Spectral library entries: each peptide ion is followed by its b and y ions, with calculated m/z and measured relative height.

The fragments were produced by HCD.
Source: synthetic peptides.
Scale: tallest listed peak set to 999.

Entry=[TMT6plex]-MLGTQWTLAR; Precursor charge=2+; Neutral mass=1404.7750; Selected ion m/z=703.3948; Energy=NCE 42
MZ	Abundance	Annotation
175.119	999	y1
246.156	160	y2
359.240	130	y3
361.211	809	b1
438.240	10	y7++
460.288	100	y4
474.295	280	b2
531.316	210	b3
632.364	280	b4
646.367	90	y5
760.422	529	b5
774.426	50	y6
875.473	50	y7
932.495	190	y8
946.502	110	b6
1045.579	210	y9
1047.549	80	b7
1160.634	20	b8

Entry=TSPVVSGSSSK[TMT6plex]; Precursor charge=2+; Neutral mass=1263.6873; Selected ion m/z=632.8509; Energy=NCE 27
MZ	Abundance	Annotation
189.087	20	b2
286.140	30	b3
376.276	50	y1
385.208	160	b4
440.750	20	y7++
463.308	80	y2
484.277	120	b5
538.811	999	y9++
550.340	120	y3
571.309	50	b6
582.327	30	y10++
628.330	10	b7
637.372	100	y4
694.393	260	y5
715.362	20	b8
781.425	589	y6
802.394	10	b9
880.494	220	y7
979.562	20	y8
1076.615	10	y9

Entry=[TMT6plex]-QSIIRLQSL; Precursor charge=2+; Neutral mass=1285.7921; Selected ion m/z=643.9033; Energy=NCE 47
MZ	Abundance	Annotation
132.102	180	y1
219.134	110	y2
347.193	30	y3
358.229	490	b1
414.269	110	b5++
445.261	999	b2
534.840	20	b7++
558.345	929	b3
578.356	20	b8++
616.378	120	y5
671.429	280	b4
729.462	80	y6
842.546	30	y7
929.578	100	y8

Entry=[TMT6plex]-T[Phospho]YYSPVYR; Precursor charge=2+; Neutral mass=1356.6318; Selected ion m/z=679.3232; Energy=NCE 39
MZ	Abundance	Annotation
175.119	999	y1
267.655	10	y4++
338.182	150	y2
411.184	170	b1
437.251	30	y3
534.303	380	y4
574.248	20	b2
621.336	400	y5
737.311	40	b3
784.399	280	y6
824.343	20	b4
947.462	270	y7
1020.464	30	b6

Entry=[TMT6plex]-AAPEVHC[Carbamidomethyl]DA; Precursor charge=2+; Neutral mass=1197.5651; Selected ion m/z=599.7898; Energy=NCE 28
MZ	Abundance	Annotation
301.207	90	b1
365.113	529	y3
372.244	250	b2
417.737	979	b6++
469.297	10	b3
497.753	749	b7++
502.171	519	y4
555.266	999	b8++
598.340	799	b4
601.240	240	y5
697.408	939	b5
827.335	40	y7
834.467	280	b6
898.372	10	y8

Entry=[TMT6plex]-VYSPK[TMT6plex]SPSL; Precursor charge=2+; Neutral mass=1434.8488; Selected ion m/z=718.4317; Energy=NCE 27
MZ	Abundance	Annotation
316.187	120	y3
329.239	969	b1
403.219	50	y4
429.268	60	y6++
492.302	490	b2
517.326	350	b5++
560.842	999	b6++
579.334	500	b3
652.884	470	b8++
857.529	589	y6
944.561	350	y7
1107.625	649	y8

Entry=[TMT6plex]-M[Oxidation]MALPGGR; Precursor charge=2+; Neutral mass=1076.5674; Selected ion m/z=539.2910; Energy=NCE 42
MZ	Abundance	Annotation
175.119	999	y1
232.140	88	y2
289.162	70	y3
386.215	911	y4
499.299	210	y5
508.246	175	b2
570.336	456	y6
579.283	333	b3
692.367	140	b4

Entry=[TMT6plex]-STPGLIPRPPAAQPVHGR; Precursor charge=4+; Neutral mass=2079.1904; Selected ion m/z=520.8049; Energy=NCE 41
MZ	Abundance	Annotation
175.119	250	y1
185.103	140	y3++
232.140	180	y2
234.638	20	y4++
283.164	120	y5++
317.202	140	b1
369.199	500	y3
418.250	330	b2
468.268	240	y4
515.303	30	b3
526.327	150	b8++
565.320	999	y5
572.324	679	b4
574.853	30	b9++
623.379	20	b10++
641.860	180	y12++
658.898	310	b11++
685.408	599	b5
693.379	20	y6
694.417	320	b12++
758.446	180	b13++
764.416	20	y7
798.492	130	b6
835.453	10	y8
882.505	20	y17++
932.506	20	y9
1029.559	60	y10

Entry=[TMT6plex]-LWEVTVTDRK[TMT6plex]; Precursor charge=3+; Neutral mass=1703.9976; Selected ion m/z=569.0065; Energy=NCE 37
MZ	Abundance	Annotation
266.692	999	y2++
324.206	60	y3++
343.254	500	b1
374.729	40	y4++
376.276	380	y1
424.264	50	y5++
474.787	70	y6++
524.322	400	y7++
529.334	260	b2
532.377	170	y2
588.843	180	y8++
647.404	30	y3
658.376	839	b3
665.372	110	b9++
681.883	869	y9++
748.451	80	y4
757.445	430	b4
847.520	60	y5
858.492	350	b5
948.568	150	y6
957.561	70	b6
1047.636	90	y7
1058.608	20	b7
1173.635	150	b8
1176.679	80	y8
1362.758	40	y9